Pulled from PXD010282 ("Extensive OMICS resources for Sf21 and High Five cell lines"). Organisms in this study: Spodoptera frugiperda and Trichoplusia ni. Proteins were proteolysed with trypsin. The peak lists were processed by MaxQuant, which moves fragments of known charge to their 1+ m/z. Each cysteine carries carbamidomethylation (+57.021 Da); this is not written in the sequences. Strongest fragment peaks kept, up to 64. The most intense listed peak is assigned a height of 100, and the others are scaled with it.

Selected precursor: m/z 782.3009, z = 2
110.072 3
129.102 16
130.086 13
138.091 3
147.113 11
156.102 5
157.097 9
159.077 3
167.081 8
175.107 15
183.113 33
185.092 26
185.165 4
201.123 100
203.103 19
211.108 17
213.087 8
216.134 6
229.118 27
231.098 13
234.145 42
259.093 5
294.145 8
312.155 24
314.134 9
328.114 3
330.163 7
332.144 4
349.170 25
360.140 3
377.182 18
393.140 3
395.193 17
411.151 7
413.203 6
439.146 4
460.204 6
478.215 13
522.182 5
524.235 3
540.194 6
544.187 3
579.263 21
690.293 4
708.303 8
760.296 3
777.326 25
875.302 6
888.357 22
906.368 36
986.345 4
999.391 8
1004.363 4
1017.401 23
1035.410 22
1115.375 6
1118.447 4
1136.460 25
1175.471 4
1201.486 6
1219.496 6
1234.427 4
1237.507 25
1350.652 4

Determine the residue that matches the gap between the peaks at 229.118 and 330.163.
The step is 101.045; threonine (T) has residue mass 101.048 and matches it.

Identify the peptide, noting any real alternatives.
EVTTEES(ph)ETEDSK [firm]

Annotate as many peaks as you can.
y1-H2O = 129.102 | y1-NH3 = 130.086 | y1 = 147.113 | TT-CO internal = 175.107 | TT-H2O internal = 185.092 | a2 = 201.123 | TT internal = 203.103 | b2-H2O = 211.108 | TE-H2O internal = 213.087 | y2-H2O = 216.134 | b2 = 229.118 | TE internal = 231.098 | y2 = 234.145 | EE internal = 259.093 | b3-H2O = 312.155 | b3 = 330.163 | y3-NH3 = 332.144 | y3 = 349.170 | TEE internal = 360.140 | b4-H2O = 413.203 | y4-H2O = 460.204 | y4 = 478.215 | y5 = 579.263 | y6-H2O = 690.293 | y6 = 708.303 | y7-H3PO4 = 777.326 | y7 = 875.302 | y8-H3PO4 = 906.368 | y8-H2O = 986.345 | y9-H3PO4 = 1035.410 | y9-H2O = 1115.375 | y10-H3PO4 = 1136.460 | y10 = 1234.427 | y11-H3PO4 = 1237.507

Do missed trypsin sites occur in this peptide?
No site was missed.

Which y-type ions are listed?
y1, y2, y3, y4, y5, y6, y7 and y10.

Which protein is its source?
rRNA biogenesis protein RRP5 (LOC118275397, A0A9R0EQE5, Spodoptera frugiperda), residues 644 to 656; the same sequence is also encoded elsewhere (other genes: 1).

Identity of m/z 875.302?
The m/z 875.302 peak is y7, meaning the last 7 residues (SETEDSK), charge 1+.